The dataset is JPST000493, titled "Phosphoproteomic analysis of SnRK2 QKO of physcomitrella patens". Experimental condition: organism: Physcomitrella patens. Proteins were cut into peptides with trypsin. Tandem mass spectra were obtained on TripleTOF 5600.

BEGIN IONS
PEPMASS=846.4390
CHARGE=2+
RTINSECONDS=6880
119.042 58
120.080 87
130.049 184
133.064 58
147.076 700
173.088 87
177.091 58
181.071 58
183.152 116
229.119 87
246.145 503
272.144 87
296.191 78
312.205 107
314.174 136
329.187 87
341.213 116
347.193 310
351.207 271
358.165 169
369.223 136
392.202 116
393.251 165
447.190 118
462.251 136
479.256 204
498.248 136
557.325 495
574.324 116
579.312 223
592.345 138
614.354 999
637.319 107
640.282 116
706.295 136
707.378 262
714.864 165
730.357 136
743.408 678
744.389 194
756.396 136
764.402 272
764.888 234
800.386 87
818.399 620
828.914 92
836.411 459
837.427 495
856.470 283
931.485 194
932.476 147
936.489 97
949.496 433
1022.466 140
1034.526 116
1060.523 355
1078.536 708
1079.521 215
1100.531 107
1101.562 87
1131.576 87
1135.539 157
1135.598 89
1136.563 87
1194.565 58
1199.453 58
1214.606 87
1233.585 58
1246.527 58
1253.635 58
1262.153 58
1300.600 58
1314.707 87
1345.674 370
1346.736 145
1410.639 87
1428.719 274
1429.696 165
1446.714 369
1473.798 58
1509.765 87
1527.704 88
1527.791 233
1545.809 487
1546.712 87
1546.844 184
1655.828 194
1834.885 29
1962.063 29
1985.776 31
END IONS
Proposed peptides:
* LTYTLDEIEGPLTVQ, high
Elemental formula: C76H122N16O27; Cleavages seen: 9 of 14; Observed mass: 1690.863 Da; Order taken from the database: L1-T4, D6-E7, P11-L12
Peaks accounted for:
* 130.049 = y1-NH3
* 147.076 = y1
* 229.119 = y2-NH3
* 246.145 = y2
* 329.187 = y3-H2O
* 347.193 = y3
* 479.256 = b4
* 557.325 = y5
* 574.324 = b5-H2O
* 592.345 = b5
* 614.354 = y6
* 743.408 = y7
* 818.399 = b7-H2O
* 836.411 = b7
* 837.427 = precursor-H2O^2+
* 856.470 = y8
* 931.485 = b8-H2O
* 949.496 = b8
* 1060.523 = b9-H2O
* 1078.536 = b9
* 1100.531 = y10
* 1135.539 = b10
* 1214.606 = b11-H2O
* 1345.674 = b12
* 1428.719 = b13-H2O
* 1446.714 = b13
* 1527.791 = b14-H2O
* 1545.809 = b14